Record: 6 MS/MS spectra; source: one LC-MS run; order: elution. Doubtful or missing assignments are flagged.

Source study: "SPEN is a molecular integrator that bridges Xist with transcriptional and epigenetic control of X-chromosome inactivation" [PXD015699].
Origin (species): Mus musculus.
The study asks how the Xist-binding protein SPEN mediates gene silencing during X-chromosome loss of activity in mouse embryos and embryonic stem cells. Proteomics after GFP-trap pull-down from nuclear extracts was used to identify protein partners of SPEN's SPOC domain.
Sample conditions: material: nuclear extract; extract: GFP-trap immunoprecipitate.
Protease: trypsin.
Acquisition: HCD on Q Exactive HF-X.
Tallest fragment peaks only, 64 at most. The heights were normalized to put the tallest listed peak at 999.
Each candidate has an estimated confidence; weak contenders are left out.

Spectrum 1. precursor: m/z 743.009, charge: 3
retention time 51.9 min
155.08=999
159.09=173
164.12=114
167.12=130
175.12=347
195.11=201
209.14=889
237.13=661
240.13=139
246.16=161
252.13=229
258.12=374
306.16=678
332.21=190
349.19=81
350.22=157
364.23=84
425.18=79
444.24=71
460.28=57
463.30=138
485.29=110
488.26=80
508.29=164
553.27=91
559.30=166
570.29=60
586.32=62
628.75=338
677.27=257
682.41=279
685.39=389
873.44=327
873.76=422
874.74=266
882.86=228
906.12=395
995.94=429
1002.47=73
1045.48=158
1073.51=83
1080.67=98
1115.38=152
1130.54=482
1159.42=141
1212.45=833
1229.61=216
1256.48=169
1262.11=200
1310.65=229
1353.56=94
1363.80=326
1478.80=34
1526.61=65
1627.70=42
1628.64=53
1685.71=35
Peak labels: 175.12 y1; 209.14 a2; 237.13 b2; 332.21 b3-H2O; 350.22 b3; 364.23 int. LIH; 425.18 int. HTGE; 444.24 b8++; 463.30 b4; 508.29 b9++; 882.86 y15++; 995.94 y17++; 1045.48 y18++; 1115.38 y9; 1212.45 y10; 1526.61 y13
Plausible peptides:
1. HVLIHTGEKPFE[Dehydrated]CDVCDM[Oxidation]R (confidence 0.30)
2. HVLIHTGEKPFECD[Dehydrated]VCDM[Oxidation]R (confidence 0.30)
3. HVLIHTGEKPFECDVCD[Dehydrated]M[Oxidation]R (confidence 0.30)
The doubt is over which residue is modified.

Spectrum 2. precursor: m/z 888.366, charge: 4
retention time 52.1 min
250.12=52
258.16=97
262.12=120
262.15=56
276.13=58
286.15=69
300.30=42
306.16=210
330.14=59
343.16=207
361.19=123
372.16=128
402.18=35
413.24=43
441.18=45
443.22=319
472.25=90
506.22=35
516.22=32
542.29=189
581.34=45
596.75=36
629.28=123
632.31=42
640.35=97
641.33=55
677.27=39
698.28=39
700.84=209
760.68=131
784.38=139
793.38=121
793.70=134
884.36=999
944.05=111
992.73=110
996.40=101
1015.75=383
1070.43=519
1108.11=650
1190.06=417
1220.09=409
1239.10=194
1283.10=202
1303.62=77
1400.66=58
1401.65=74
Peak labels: nothing assigned
Plausible peptides: no confident match

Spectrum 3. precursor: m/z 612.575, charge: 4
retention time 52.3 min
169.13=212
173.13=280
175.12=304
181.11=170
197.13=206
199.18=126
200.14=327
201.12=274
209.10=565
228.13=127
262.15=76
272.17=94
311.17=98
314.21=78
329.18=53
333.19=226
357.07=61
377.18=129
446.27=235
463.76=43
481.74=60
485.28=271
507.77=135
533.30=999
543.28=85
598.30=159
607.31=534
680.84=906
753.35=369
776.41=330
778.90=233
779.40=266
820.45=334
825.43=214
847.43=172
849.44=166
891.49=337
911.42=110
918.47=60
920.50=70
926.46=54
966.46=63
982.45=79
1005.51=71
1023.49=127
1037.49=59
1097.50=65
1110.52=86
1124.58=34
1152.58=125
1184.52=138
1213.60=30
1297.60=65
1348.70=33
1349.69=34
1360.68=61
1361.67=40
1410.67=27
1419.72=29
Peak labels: 169.13 int. PV-CO; 173.13 int. SI-CO; 175.12 y1; 181.11 a2; 197.13 int. PV; 201.12 int. SI; 209.10 b2; 262.15 y2; 314.21 int. ISL; 333.19 y3; 377.18 int. TQF; 446.27 y4; 533.30 y5; 543.28 b10++; 598.30 b11-H2O++; 607.31 b11++; 680.84 b12++; 778.90 b14++; 779.40 b14++ isotope; 820.45 y8; 891.49 y9; 1213.60 b11; 1360.68 b12
Plausible peptides:
1. HAPAQQLTHTQFPVASSISLASR (confidence 0.99)
Bonds covered: 11 of 22 | Specificity: one end was not made by the enzyme

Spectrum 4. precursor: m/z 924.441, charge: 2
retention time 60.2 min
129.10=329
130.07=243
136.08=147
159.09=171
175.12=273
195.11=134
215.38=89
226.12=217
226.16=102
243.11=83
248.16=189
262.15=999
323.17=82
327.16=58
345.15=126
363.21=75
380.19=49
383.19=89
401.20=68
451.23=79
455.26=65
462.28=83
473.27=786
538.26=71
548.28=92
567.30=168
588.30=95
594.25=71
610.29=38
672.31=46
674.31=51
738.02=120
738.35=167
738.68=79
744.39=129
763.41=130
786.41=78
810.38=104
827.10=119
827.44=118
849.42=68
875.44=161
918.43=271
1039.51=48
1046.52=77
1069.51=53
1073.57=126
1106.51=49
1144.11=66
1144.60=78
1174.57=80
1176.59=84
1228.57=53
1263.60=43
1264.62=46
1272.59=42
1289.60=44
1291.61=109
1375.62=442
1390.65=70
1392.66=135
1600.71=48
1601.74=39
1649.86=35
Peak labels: nothing assigned
Plausible peptides: no reliable match

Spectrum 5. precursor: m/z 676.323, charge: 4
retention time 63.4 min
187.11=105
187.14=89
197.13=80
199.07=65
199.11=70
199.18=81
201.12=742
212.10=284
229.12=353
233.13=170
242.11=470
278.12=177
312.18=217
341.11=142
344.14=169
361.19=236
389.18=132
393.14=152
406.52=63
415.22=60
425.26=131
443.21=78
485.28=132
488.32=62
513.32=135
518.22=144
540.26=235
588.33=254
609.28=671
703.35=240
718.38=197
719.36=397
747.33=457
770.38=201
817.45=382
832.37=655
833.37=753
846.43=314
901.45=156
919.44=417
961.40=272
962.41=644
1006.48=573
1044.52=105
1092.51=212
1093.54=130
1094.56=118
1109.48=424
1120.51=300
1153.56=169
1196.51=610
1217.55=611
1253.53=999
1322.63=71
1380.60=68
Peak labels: 201.12 a2; 229.12 b2; 312.18 y2; 344.14 b3; 393.14 int. NYD; 406.52 y10+++; 415.22 a4; 425.26 y3; 443.21 b4; 588.33 y4; 609.28 y10++; 703.35 y5; 718.38 b6; 817.45 b7; 919.44 y7; 1006.48 y8; 1120.51 y9; 1217.55 y10; 1380.60 y11
Plausible peptides:
1. VEDVKFVINYDYPNSSEDYIHR (confidence 0.99)
Bonds covered: 14 of 21 | Specificity: one end was not made by the enzyme

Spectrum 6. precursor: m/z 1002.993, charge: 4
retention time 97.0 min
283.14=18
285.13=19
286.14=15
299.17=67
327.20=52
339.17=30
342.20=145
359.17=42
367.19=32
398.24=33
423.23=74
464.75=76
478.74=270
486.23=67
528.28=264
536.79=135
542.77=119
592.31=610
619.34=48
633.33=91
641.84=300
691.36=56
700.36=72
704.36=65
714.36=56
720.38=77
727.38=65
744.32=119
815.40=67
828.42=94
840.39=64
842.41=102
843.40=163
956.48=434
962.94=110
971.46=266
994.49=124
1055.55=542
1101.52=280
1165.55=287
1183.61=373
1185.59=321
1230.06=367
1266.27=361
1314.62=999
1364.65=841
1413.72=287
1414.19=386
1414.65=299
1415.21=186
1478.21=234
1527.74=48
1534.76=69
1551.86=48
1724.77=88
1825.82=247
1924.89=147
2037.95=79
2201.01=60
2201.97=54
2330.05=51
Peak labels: 299.17 int. GLQ; 327.20 int. VQV; 342.20 b3; 398.24 int. VGLQ; 478.74 b8++; 528.28 b9++; 592.31 b10++; 633.33 b11-NH3++; 641.84 b11++; 691.36 b12++; 700.36 b6; 828.42 b7; 956.48 b8; 962.94 y18++; 1055.55 b9; 1165.55 y21++; 1183.61 b10; 1185.59 b21-H2O++; 1266.27 y34+++; 1314.62 y24++; 1551.86 b14; 1724.77 y16; 1825.82 y17; 1924.89 y18; 2037.95 y19; 2201.01 y20; 2330.05 y21
Plausible peptides:
1. VLEDSRQQVQVVGLQEYLVTCADDVIKM[Oxidation]INMGS[Dehydrated]ACR (confidence 0.10)
2. VLEDSRQQVQVVGLQEYLVTCAD[Dehydrated]DVIKM[Oxidation]INMGSACR (confidence 0.10)
3. VLEDSRQQVQVVGLQEYLVTCADD[Dehydrated]VIKM[Oxidation]INMGSACR (confidence 0.10)
The doubt is over which residue is modified.